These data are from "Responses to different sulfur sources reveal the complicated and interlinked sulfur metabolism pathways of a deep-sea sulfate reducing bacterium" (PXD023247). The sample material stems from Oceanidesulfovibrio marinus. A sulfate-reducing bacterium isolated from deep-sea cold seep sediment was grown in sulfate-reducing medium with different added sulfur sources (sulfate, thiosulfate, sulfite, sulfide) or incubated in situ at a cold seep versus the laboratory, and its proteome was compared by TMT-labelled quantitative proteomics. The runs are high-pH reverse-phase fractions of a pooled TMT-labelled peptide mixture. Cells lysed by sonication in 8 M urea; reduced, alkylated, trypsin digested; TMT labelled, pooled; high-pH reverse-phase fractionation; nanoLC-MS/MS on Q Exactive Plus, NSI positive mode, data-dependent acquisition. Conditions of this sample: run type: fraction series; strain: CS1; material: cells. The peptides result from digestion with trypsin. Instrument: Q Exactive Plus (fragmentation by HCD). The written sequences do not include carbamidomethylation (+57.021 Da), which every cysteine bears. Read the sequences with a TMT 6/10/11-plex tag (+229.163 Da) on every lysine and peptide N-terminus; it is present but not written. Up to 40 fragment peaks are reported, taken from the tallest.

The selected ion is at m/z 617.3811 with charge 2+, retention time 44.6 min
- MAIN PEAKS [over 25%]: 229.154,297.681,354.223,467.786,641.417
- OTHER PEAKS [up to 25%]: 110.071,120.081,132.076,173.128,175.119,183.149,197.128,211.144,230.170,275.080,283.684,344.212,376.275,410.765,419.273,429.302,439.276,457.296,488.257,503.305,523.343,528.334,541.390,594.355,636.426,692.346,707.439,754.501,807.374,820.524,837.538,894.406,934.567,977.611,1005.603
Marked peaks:
229.154,y2 +PL
344.212,b1 +N
457.296,b2 +I
594.355,b3 +H
707.439,b4 +L
820.524,b5 +L
410.765,b5(2+)
439.276,b6(2+) +G
934.567,b7 +G
467.786,b7(2+)
1005.603,b8 +A
503.305,b8(2+)
211.144,y2-18
429.302,a2
977.611,a8
110.071,imm H
230.170,whole tag
Putative peptide: NIHLLGGAPL
Reliability: very high
Runners-up: nothing close
Modified residues: only the fixed ones
Theoretical neutral mass: 1232.7444 Da
Precursor error: +2.6 ppm
Cleavages seen: 8 of 9
Protein match: Acylneuraminate cytidylyltransferase family protein (DQK91_10540, A0A6P1ZFX3)
Residues: 36-45
Taxon: Oceanidesulfovibrio marinus
Peptide ends: one end was not made by the enzyme